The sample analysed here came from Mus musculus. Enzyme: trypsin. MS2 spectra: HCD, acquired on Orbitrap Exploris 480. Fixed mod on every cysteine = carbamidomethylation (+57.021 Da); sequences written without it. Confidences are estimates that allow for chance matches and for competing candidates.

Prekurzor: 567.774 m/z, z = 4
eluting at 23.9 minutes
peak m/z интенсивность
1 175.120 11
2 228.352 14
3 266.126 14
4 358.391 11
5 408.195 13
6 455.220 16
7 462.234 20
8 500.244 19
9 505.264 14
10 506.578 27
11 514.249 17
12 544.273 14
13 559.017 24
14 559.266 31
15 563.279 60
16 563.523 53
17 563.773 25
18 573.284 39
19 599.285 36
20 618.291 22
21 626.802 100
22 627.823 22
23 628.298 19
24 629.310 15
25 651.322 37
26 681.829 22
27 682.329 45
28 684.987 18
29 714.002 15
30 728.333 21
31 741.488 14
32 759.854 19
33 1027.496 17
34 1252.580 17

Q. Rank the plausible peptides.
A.
  QSTAYSLHQPQGNKEHGTER (very high, 99%)

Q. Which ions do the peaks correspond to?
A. 175.120 -> y1, 266.126 -> HQ internal, 462.234 -> y4, 506.578 -> y13+++, 514.249 -> y9++, 544.273 -> y14+++, 563.279 -> precursor-H2O++++, 563.523 -> precursor-NH3++++, 563.773 -> precursor-NH3++++ iso1, 573.284 -> y15+++, 599.285 -> y5, 618.291 -> y11-NH3++, 626.802 -> y11++, 651.322 -> y17+++, 681.829 -> y12-H2O++, 682.329 -> y12-NH3++, 684.987 -> y18+++, 714.002 -> y19+++, 728.333 -> y6, 1027.496 -> y9, 1252.580 -> y11

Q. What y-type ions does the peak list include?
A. y1, y4, y5, y6, y9, y11, y13, y14, y15, y17, y18 and y19.

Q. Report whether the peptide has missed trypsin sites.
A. Number missed: 1, directly after K14.